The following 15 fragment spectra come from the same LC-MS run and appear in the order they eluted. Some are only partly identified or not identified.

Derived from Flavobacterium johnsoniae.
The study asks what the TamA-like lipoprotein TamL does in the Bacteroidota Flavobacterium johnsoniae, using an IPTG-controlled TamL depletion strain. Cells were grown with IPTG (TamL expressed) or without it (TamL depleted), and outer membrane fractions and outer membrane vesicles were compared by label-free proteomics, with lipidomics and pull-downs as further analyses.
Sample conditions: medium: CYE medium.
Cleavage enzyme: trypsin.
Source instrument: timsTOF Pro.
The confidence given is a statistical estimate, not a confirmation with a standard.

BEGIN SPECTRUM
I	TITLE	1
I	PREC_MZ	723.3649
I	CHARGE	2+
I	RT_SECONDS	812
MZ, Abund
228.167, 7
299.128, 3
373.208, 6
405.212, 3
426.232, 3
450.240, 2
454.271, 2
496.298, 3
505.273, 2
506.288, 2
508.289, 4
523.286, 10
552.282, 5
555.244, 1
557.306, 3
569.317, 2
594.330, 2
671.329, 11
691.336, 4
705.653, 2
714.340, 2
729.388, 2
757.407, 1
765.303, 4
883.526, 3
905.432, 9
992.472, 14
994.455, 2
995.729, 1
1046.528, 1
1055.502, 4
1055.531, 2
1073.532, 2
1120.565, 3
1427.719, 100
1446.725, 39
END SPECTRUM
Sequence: EPVKSYAPNSPEK
ID confidence: 0.85
Precursor mass error: -3.2 ppm
Measured neutral mass: 1444.715 Da
Specificity: one end was not made by the enzyme
Order not fixed by the main ion series: E1-V3, Y6-A7, P8-S10, P11-K13
Fragment annotation: 373.208 y(3), 454.271 b(4), 523.286 b(5)-H2O, 552.282 y(10)-NH3^2, 671.329 y(6), 905.432 y(8), 992.472 y(9), 1055.502 b(10)-H2O, 1073.532 b(10), 1120.565 y(10)

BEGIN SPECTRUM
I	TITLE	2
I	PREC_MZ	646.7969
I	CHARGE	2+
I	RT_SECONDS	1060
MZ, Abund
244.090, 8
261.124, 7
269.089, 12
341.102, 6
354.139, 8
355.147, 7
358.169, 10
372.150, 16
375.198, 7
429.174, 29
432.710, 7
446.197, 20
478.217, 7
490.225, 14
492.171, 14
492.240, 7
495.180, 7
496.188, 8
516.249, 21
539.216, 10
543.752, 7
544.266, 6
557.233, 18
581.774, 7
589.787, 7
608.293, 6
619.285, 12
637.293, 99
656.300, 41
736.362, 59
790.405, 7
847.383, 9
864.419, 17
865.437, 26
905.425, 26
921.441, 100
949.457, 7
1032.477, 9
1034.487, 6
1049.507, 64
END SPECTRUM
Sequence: N[+0.9840]GAQGQVFDGGNK
ID confidence: 0.99
Precursor mass error: -0.0 ppm
Species: Flavobacterium johnsoniae
Measured neutral mass: 1291.579 Da
Order not fixed by the main ion series: N1-A3, G10-K13
Fragment annotation: 244.090 b(3), 354.139 b(4)-H2O, 358.169 y(4)-NH3, 372.150 b(4), 375.198 y(4), 429.174 b(5), 432.710 y(8)^2, 490.225 y(5), 516.249 y(10)-H2O^2, 539.216 b(6)-H2O, 557.233 b(6), 619.285 y(6)-H2O, 637.293 y(6), 656.300 b(7), 736.362 y(7), 847.383 y(8)-NH3, 864.419 y(8), 921.441 y(9), 1032.477 y(10)-NH3, 1049.507 y(10)

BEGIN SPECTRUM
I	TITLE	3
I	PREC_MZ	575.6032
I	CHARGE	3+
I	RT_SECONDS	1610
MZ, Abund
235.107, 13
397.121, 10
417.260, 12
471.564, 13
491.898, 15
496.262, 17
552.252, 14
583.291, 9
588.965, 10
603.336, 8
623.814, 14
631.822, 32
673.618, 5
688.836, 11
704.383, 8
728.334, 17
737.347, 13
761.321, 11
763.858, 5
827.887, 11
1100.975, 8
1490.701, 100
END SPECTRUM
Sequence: AYNNSGGEN[+0.9840]ITWNRK
ID confidence: 0.60
Other possibilities: AYNN[+0.9840]SGGENITWNRK 0.20
The peaks do not settle the modification site.
Measured neutral mass: 1723.788 Da
Fragment annotation (best match): 235.107 b(2), 417.260 y(3), 603.336 y(4), 631.822 y(11)^2, 688.836 y(12)^2, 704.383 y(5), 737.347 y(13)-NH3^2, 1490.701 y(13)

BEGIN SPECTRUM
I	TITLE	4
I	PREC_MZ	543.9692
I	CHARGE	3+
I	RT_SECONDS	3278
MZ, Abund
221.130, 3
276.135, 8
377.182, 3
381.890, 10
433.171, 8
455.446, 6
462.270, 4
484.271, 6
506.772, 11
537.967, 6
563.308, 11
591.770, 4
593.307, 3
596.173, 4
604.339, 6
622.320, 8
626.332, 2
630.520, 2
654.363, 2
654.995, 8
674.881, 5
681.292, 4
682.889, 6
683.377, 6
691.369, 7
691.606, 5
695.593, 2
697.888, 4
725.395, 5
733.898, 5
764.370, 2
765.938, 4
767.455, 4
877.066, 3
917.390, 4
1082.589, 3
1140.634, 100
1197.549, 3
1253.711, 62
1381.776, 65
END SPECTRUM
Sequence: not identified
Measured neutral mass: 1628.886 Da

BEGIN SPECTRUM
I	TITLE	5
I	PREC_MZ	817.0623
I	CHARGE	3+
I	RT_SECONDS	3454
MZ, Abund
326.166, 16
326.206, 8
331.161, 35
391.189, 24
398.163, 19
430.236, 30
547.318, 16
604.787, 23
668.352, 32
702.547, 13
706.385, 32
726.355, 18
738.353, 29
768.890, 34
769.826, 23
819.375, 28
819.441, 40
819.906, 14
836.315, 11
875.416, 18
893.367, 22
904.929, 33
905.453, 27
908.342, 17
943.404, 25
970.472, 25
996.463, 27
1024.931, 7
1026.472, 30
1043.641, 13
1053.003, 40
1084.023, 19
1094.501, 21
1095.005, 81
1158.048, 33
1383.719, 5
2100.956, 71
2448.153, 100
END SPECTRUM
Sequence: IFSYENSASNPLIHHPEMAYK via the M+1 peak
ID confidence: 0.55
Other possibilities: IFSYEN[+0.9840]SASNPLIHHPEMAYK 0.30
Deamidation and a 13C precursor both add about 1 Da.
Species: Flavobacterium johnsoniae
Measured neutral mass: 2448.165 Da (M+1 peak)
Fragment annotation (best match): 668.352 y(11)^2, 738.353 y(6), 768.890 y(13)^2, 875.416 y(7), 904.929 y(16)^2, 1094.501 y(19)^2, 1095.005 y(19)^2 M+1, 2100.956 y(18)

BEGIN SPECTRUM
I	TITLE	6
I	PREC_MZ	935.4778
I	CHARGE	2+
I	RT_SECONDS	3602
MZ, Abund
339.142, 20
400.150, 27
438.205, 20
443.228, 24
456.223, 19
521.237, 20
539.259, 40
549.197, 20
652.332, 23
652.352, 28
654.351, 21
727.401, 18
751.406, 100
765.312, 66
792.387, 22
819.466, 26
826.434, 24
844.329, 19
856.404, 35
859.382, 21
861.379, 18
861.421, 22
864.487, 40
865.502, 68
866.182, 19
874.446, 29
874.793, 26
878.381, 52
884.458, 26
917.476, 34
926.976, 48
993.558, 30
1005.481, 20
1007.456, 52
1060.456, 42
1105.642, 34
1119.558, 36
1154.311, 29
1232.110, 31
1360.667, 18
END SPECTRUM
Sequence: SNHVTIVLGAINNTQSNS via the M+1 peak
ID confidence: 0.35
Other possibilities: SNHVTIVLGAINNTQSN[+0.9840]S 0.15; SNHVTIVLGAINN[+0.9840]TQSNS 0.10; SNHVTIVLGAIN[+0.9840]NTQSNS 0.10
Measured neutral mass: 1868.941 Da (M+1 peak)
Fragment annotation (best match): 339.142 b(3), 438.205 b(4), 521.237 b(5)-H2O, 539.259 b(5), 652.332 b(6), 751.406 b(7), 859.382 y(8)-H2O, 864.487 b(8), 1105.642 b(11)

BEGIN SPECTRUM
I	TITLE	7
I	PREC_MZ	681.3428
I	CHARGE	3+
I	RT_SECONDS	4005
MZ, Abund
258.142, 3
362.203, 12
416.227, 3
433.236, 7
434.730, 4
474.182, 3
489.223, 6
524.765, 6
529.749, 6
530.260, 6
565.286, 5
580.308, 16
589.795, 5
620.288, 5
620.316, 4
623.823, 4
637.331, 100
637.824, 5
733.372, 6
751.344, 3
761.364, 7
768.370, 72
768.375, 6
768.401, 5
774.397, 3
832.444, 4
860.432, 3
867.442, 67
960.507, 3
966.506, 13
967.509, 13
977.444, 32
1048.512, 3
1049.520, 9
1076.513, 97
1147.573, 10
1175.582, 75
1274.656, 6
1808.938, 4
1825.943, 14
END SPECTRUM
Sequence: SESTSKLDEVVVMGFASQK
ID confidence: 0.99
Precursor mass error: +1.4 ppm
Species: Flavobacterium johnsoniae
Measured neutral mass: 2041.007 Da
Specificity: one end was not made by the enzyme
Order not fixed by the main ion series: S1-E2, S3-K6, D8-E9, S17-K19
Fragment annotation: 258.142 y(2)-NH3, 362.203 y(3), 433.236 y(4), 474.182 b(5)-H2O, 489.223 b(9)^2, 529.749 b(10)-H2O^2, 580.308 y(5), 620.288 b(6), 637.331 y(6), 637.824 b(12)^2, 733.372 b(7), 751.344 y(7)-NH3, 768.370 y(7), 867.442 y(8), 966.506 y(9), 967.509 y(9) M+1, 977.444 b(9), 1048.512 a(10), 1076.513 b(10), 1175.582 b(11), 1274.656 b(12), 1825.943 y(17)

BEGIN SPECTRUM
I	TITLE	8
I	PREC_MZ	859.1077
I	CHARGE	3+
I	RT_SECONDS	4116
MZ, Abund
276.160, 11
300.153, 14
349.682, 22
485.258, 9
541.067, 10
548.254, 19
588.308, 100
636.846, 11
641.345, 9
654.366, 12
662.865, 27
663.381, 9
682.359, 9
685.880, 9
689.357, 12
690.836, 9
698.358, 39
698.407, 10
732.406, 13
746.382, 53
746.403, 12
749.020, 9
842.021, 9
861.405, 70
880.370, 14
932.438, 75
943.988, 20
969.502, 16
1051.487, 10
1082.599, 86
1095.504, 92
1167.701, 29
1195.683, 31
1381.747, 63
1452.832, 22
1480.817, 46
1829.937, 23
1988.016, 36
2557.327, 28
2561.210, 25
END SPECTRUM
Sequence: RNTLVN[+0.9840]GGGVILEGVYADGTPNTTR
ID confidence: 0.65
Other possibilities: RN[+0.9840]TLVNGGGVILEGVYADGTPNTTR 0.20
The peaks do not settle the modification site.
Species: Flavobacterium johnsoniae
Measured neutral mass: 2574.301 Da
Fragment annotation (best match): 300.153 int LEG, 485.258 b(10)^2, 548.254 y(10)^2, 588.308 y(5), 662.865 b(13)^2, 682.359 b(6)-NH3, 689.357 y(6), 690.836 y(13)^2, 732.406 b(15)-NH3^2, 746.382 y(7), 861.405 y(8), 932.438 y(9), 943.988 b(19)^2, 969.502 b(10), 1082.599 b(11), 1095.504 y(10), 1195.683 b(12), 1381.747 b(14), 1480.817 b(15), 1829.937 b(18), 1988.016 b(20)

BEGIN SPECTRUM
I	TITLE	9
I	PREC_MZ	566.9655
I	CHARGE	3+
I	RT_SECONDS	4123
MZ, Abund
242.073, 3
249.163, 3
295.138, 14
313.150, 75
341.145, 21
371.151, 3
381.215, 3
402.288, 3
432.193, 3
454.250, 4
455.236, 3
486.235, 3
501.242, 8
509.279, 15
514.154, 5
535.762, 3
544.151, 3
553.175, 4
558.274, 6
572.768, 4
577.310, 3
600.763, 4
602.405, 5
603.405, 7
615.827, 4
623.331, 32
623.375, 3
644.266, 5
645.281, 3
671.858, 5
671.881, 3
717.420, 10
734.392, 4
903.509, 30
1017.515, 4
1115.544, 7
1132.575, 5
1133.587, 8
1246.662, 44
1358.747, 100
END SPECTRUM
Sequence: SN[-17.0265]GVILDNWDLSVKR
ID confidence: 0.70
Measured neutral mass: 1697.875 Da
Fragment annotation: 242.073 b(3), 313.150 a(4), 341.145 b(4), 402.288 y(3), 509.279 y(8)^2, 558.274 y(9)-NH3^2, 602.405 y(5), 623.331 y(10)^2, 717.420 y(6), 903.509 y(7), 1115.544 y(9)-NH3, 1132.575 y(9), 1133.587 y(9) M+1, 1358.747 y(11)

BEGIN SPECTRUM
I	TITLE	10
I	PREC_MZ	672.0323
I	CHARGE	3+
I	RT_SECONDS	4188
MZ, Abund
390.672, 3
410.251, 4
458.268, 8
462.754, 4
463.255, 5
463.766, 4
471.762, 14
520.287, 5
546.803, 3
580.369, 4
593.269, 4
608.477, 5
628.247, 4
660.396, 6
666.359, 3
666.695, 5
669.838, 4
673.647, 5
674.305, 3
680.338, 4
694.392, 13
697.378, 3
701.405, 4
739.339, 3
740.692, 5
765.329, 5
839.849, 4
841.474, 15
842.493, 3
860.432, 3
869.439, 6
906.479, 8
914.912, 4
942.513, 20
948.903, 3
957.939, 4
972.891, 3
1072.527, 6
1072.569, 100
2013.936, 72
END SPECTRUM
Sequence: GRPVVANFTPADEPFVIGK
ID confidence: 0.90
Precursor mass error: +3.3 ppm
Species: Flavobacterium johnsoniae
Measured neutral mass: 2013.075 Da
Specificity: one end was not made by the enzyme
Order not fixed by the main ion series: G1-V4, V5-N7, A11-E13, P14-K19
Fragment annotation: 410.251 b(4), 462.754 b(9)-H2O^2, 463.255 b(9)-NH3^2, 471.762 b(9)^2, 520.287 b(10)^2, 546.803 b(11)-H2O^2, 660.396 y(6), 666.359 precursor-NH3^3, 666.695 precursor-NH3^3 M+1, 694.392 b(7), 841.474 b(8), 942.513 b(9), 1072.569 y(10)

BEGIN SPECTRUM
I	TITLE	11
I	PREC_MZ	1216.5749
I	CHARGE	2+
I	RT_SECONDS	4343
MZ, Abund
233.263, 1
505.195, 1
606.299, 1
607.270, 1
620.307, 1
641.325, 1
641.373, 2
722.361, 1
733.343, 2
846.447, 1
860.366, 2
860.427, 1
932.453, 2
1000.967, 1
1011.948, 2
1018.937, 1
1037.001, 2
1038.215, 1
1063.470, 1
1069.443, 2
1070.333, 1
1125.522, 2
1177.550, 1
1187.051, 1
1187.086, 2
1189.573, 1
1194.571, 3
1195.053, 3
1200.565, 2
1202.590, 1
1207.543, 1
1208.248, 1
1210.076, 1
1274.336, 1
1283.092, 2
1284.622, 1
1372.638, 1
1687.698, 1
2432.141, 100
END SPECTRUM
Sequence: AILNNN[+0.9840]YEFYQGASLGGDTDLR
ID confidence: 0.25
Other possibilities: AILNN[+0.9840]NYEFYQGASLGGDTDLR 0.15; AILN[+0.9840]NNYEFYQGASLGGDTDLR 0.15
The peaks do not settle the modification site.
Measured neutral mass: 2431.135 Da
Fragment annotation (best match): 641.325 b(6), 733.343 y(7), 846.447 y(8), 1063.470 b(9)-NH3, 1189.573 y(12), 1207.543 precursor-H2O^2, 2432.141 precursor

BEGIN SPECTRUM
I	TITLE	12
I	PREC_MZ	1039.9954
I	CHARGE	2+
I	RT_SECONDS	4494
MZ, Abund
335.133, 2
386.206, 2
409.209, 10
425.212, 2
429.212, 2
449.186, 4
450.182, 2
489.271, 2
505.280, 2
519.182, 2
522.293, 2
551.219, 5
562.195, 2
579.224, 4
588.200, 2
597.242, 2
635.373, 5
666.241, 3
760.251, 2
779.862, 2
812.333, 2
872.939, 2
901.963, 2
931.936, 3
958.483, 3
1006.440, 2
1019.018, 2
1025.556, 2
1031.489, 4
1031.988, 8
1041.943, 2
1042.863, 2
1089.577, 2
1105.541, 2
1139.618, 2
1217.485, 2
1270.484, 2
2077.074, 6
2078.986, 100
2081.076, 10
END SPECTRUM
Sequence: YNGNFSEQNYNLLLN[+0.9840]FK
ID confidence: 0.90
Precursor mass error: +0.8 ppm
Species: Flavobacterium johnsoniae
Measured neutral mass: 2077.976 Da
Order not fixed by the main ion series: Y1-G3, F5-E7, N11-L12, N15-K17
Fragment annotation: 335.133 b(3), 409.209 y(3), 449.186 b(4), 489.271 int LLN[+0.9840]F, 522.293 y(4), 579.224 b(5)-NH3, 635.373 y(5), 666.241 b(6)-NH3, 812.333 b(7), 872.939 y(14)^2, 1025.556 y(8), 1031.489 precursor-NH3^2, 1031.988 precursor-NH3^2 M+1, 1139.618 y(9), 1217.485 b(10), 2078.986 precursor

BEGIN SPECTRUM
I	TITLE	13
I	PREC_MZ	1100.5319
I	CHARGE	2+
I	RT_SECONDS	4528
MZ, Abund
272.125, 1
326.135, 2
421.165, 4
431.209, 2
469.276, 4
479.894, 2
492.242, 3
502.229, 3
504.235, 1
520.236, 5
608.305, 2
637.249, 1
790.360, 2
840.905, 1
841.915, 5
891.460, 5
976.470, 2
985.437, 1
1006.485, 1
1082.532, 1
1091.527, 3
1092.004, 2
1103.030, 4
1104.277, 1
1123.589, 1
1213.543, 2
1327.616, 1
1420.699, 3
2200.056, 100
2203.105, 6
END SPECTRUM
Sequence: TFGDVPYTEALDIDGHPQPK
ID confidence: 0.90
Precursor mass error: +0.4 ppm
Species: Flavobacterium johnsoniae
Measured neutral mass: 2199.049 Da
Specificity: one end was not made by the enzyme
Order not fixed by the main ion series: T1-F2, G3-D4, P6-Y7, T8-L11, I13-H16, P17-K20
Fragment annotation: 421.165 b(4), 469.276 y(4), 492.242 a(5), 502.229 b(5)-H2O, 520.236 b(5), 840.905 y(15)^2, 891.460 y(8), 976.470 y(18)^2, 1006.485 y(9), 1091.527 precursor-H2O^2, 1092.004 precursor-NH3^2, 1420.699 y(13)

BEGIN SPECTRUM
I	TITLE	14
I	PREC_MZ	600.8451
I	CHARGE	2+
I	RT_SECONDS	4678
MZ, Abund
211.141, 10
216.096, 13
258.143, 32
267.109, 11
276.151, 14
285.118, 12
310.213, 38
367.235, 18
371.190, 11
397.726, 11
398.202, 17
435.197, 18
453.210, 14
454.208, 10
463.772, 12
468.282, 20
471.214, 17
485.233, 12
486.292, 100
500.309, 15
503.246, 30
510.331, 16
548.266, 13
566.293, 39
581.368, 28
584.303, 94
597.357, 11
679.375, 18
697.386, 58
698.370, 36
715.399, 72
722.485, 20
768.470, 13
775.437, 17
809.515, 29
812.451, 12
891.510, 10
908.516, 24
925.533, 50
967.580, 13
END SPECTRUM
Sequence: NTSLSVLPIVGT
ID confidence: 0.90
Precursor mass error: -0.4 ppm
Species: Flavobacterium johnsoniae
Measured neutral mass: 1199.676 Da
Specificity: one end was not made by the enzyme
Order not fixed by the main ion series: N1-T2, S3-S5, V6-L7, V10-T12
Fragment annotation: 216.096 b(2), 258.143 y(3)-H2O, 285.118 b(3)-H2O, 310.213 int VLP, 367.235 int PIVG, 398.202 b(4)-H2O, 468.282 y(5)-H2O, 485.233 b(5)-H2O, 486.292 y(5), 503.246 b(5), 581.368 y(6)-H2O, 584.303 b(6)-H2O, 697.386 b(7)-H2O, 698.370 b(7)-NH3, 715.399 b(7), 812.451 b(8), 908.516 b(9)-NH3, 925.533 b(9), 967.580 y(10)-H2O

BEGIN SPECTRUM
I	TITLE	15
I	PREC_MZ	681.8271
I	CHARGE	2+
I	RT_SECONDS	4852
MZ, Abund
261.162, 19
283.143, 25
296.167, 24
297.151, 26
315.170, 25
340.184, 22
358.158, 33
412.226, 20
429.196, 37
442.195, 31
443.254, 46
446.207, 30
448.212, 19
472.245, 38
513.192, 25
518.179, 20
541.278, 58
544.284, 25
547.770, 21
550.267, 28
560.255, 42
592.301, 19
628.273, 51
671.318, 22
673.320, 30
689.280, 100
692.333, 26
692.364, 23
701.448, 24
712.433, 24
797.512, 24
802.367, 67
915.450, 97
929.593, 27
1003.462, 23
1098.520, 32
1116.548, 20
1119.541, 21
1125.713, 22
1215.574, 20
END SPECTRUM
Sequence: LDEIAEMLNSIN[+0.9840]
ID confidence: 0.40
Other possibilities: LDEIAEMLN[+0.9840]SIN 0.05
The peaks do not settle the modification site.
Measured neutral mass: 1361.640 Da
Fragment annotation (best match): 358.158 b(3), 429.196 int DEIA, 446.207 int MLNS, 448.212 y(4), 671.318 b(6), 673.320 precursor-NH3^2, 692.333 y(6), 802.367 b(7), 915.450 b(8), 1098.520 b(10)-H2O